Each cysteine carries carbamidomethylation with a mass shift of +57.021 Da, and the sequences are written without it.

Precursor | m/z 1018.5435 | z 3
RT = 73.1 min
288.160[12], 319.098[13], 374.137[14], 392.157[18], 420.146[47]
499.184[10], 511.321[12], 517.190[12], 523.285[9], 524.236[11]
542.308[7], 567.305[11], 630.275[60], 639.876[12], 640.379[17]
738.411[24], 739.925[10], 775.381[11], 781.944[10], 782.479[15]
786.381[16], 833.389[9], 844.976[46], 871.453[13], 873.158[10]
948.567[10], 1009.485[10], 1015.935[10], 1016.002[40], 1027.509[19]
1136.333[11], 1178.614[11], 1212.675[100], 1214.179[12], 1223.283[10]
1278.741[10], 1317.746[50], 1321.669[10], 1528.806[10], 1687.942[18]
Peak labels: 1212.675: y25++; 630.275: b5+; 1317.746: y27++; 420.146: b3+; 1687.942: y18+; 640.379: y14++ iso1; 782.479: y8+; 319.098: b2+; 517.190: b4+; 511.321: y5+; 639.876: y14++; 499.184: b4-H2O+; 1278.741: y14+; 523.285: internal-PPLSQ
Plausible peptides:
- (ac)-M(ox)ETPLPPLSQLTPNPTPAAAVSSAIPAPVK (very likely)
Modified residues: acetylation on the N-terminus and oxidation on M1
Monoisotopic mass: 3052.6155 Da
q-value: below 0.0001
Residues whose order the peaks leave open: M1-E2, P6-T12, P13-T16, P17-S22, S23-I25, P26-K30

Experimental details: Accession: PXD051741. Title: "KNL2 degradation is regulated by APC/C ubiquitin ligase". The biological source of the sample is Arabidopsis thaliana. Recorded for this sample: extract: IgG bead affinity purification, in-gel tryptic digest. For digestion, trypsin was used. MS instrument: maXis.